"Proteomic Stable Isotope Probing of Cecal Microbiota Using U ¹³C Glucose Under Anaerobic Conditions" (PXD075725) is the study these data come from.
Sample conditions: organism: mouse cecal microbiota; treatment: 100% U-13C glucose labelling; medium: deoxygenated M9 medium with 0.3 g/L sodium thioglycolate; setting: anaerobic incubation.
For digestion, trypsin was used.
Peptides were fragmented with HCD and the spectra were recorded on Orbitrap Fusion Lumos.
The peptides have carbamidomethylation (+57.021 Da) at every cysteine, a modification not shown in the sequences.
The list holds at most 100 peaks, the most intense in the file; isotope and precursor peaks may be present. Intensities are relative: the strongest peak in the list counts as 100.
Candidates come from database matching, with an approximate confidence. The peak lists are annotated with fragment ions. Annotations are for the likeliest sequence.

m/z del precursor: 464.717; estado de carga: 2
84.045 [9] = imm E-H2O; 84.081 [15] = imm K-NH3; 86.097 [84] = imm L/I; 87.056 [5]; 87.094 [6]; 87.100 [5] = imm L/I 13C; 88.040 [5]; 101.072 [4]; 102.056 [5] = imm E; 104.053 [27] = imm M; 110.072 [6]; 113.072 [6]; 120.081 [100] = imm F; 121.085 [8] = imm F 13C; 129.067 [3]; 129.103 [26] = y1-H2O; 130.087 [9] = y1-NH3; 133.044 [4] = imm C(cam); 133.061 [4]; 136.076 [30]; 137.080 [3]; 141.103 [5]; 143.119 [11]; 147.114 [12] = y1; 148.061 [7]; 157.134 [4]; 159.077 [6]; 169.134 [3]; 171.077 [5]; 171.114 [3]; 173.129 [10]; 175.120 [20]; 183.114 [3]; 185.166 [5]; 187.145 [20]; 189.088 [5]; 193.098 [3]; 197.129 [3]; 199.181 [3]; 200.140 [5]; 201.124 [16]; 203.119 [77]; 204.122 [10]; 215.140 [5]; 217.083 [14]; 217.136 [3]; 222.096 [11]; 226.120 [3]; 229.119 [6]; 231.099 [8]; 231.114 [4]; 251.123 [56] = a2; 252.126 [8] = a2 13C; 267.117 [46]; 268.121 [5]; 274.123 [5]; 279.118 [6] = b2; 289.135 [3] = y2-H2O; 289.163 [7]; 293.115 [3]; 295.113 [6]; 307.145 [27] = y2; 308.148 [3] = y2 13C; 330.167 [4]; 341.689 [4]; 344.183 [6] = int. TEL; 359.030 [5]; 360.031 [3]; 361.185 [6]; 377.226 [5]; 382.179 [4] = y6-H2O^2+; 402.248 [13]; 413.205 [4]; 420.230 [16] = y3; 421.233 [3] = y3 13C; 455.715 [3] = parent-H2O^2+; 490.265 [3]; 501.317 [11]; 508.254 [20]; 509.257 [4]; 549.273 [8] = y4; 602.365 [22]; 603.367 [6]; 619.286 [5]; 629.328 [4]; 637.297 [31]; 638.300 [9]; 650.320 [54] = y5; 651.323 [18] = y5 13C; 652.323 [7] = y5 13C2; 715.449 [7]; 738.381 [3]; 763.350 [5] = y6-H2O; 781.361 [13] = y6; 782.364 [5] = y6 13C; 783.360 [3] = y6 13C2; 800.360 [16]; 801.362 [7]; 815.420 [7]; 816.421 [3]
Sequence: FMTELCK
Estimated confidence: 99%
Calculated mass: 927.4194 Da | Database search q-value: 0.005 | Order not fixed by the main ion series: none